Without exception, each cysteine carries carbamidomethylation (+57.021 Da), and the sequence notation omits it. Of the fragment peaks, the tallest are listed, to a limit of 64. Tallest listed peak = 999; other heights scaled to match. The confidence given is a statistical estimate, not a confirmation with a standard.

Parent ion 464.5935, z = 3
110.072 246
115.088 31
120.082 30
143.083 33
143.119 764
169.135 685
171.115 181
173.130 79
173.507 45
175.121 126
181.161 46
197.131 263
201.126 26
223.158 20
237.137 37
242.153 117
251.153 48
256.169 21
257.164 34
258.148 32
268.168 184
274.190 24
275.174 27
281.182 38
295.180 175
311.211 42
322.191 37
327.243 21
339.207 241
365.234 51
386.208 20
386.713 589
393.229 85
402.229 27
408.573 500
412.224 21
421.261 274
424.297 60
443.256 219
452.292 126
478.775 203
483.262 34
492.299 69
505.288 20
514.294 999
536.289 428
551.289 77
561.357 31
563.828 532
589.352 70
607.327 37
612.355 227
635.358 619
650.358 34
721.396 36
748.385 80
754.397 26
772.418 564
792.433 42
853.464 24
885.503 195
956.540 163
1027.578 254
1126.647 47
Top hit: TVAASAVAAVFEQK (prob. 90%)
PTMs: none
Theoretical neutral mass: 1390.7456 Da
Precursor error: +9.4 ppm
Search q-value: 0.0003
Source protein: Pyruvate kinase 1 (CDC19, P00549)
Species: Saccharomyces cerevisiae
Observed mass: 1390.759 Da
Cleavage: one end was not made by the enzyme
Fragment ions: 275.174 -> y2, 551.289 -> y4, 650.358 -> y5, 721.396 -> y6, 792.433 -> y7, 201.126 -> b2, 257.164 -> y2-18, 258.148 -> y2-17, 386.208 -> y3-18, 412.224 -> b5-18, 483.262 -> b6-18, 173.130 -> a2, 120.082 -> immonium F

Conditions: In terms of species, the sample is from Saccharomyces cerevisiae. Recorded for this sample: method: nano C18 LC, Orbitrap Fusion DDA, label-free. Enzyme: trypsin. Peptide fragmentation: HCD.